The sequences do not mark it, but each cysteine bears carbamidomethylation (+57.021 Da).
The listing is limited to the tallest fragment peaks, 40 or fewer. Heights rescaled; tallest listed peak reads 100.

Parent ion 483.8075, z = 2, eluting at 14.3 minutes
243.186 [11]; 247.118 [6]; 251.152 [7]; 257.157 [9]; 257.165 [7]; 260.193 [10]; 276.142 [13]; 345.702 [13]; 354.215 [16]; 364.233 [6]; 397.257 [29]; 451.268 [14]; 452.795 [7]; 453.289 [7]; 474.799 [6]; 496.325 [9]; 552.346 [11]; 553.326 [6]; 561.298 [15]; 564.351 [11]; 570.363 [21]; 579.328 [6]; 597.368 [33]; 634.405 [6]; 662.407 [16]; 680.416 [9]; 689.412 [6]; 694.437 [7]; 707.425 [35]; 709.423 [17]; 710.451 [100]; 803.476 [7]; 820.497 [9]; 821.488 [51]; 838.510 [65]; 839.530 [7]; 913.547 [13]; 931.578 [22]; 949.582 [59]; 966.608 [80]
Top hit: KQLTVHLK
Posterior probability: 0.99
Modified residues: none
Calculated mass: 965.6022 Da
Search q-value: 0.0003
Order not fixed by the main ion series: none
Peak annotations:
257.157,b2
260.193,y2
345.702,b6-NH3++
354.215,b6++
397.257,y3
453.289,b4-H2O
474.799,parent-H2O++
496.325,y4
552.346,b5-H2O
553.326,b5-NH3
570.363,b5
597.368,y5
689.412,b6-H2O
707.425,b6
710.451,y6
803.476,b7-NH3
820.497,b7
821.488,y7-NH3
838.510,y7
966.608,parent

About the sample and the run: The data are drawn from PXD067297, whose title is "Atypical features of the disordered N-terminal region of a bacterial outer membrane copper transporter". The sample was prepared from Caulobacter vibrioides NA1000. Sample details: strain: NA1000; medium: PYE. For digestion, trypsin was used. Which instrument? timsTOF Pro.